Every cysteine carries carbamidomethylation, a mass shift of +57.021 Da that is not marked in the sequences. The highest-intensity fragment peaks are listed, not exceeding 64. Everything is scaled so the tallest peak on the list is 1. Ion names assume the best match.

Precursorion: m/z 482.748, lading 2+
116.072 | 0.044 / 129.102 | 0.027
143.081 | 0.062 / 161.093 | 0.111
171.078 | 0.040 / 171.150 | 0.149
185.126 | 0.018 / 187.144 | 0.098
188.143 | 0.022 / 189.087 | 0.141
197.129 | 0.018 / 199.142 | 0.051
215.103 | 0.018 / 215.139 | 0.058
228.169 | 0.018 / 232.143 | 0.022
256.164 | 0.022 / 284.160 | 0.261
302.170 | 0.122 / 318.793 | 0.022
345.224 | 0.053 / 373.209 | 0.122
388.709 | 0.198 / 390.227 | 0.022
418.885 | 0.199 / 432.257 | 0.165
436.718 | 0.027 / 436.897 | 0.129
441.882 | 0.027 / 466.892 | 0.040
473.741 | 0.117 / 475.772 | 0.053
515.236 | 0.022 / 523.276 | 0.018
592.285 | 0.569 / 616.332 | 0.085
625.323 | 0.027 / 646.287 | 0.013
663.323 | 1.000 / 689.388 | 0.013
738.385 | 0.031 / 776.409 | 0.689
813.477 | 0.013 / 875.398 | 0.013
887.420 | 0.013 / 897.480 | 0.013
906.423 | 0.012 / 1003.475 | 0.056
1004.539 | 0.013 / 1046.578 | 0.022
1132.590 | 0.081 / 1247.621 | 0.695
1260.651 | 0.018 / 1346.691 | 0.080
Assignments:
mz,ion
232.143,y2
345.224,y3
432.257,y4
592.285,y5
663.323,y6
776.409,y7
388.709,y7^2
189.087,b2
302.170,b3
373.209,b4
171.078,b2-H2O
284.160,b3-H2O
515.236,b5-H2O
161.093,a2
473.741,p-H2O^2
187.144,int TL-CO
197.129,int TL-H2O
215.139,int TL
Rank 1: STLACSLGR, very high, 99%
Modified residues: only the fixed ones; Intensity explained: 64%; Cleavages seen: 6 of 8; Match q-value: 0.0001; Residues whose order the peaks leave open: S1-T2, G8-R9

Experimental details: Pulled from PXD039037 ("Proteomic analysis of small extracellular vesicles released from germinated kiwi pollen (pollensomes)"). The sample material stems from Actinidia chinensis. The sample: material: extracellular vesicles from pollen; treatment: germinated pollen; medium: germination medium (10% sucrose, boric acid, calcium nitrate). Peptides were produced with trypsin as the protease. The mass spectrometer used for acquisition was TripleTOF 6600.